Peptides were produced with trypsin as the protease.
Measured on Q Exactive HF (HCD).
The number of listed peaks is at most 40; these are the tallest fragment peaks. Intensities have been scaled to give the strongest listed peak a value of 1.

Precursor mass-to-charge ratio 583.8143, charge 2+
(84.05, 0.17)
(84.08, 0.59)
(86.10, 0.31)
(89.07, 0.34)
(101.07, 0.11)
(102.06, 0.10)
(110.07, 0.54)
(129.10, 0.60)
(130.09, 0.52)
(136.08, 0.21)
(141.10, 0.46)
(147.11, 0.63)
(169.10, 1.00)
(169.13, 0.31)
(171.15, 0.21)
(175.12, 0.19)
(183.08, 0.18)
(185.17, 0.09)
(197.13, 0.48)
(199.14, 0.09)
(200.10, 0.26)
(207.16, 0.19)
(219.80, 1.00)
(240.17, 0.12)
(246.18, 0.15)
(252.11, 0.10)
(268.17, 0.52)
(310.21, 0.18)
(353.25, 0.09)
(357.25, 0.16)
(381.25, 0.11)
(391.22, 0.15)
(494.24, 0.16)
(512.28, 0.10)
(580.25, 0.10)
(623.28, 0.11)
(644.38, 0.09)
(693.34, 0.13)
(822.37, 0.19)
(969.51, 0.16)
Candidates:
1. AQENHLEVVK (firm)
Modified residues: none
Elemental formula: C50H83N15O17
Calculated mass: 1165.6091 Da
Error: +4.2 ppm
Cleavages seen: 6 of 9
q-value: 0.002
Observed mass: 1165.614 Da
Termini: one end was not made by the enzyme
Assignments: 84.05 is immonium E-H2O, 84.08 is immonium K-NH3, 86.10 is immonium L/I, 101.07 is immonium Q, 102.06 is immonium E, 110.07 is immonium H, 129.10 is y(1)-H2O, 130.09 is y(1)-NH3, 147.11 is y(1), 183.08 is b(2)-NH3, 200.10 is b(2), 246.18 is y(2), 580.25 is b(5), 693.34 is b(6), 822.37 is b(7)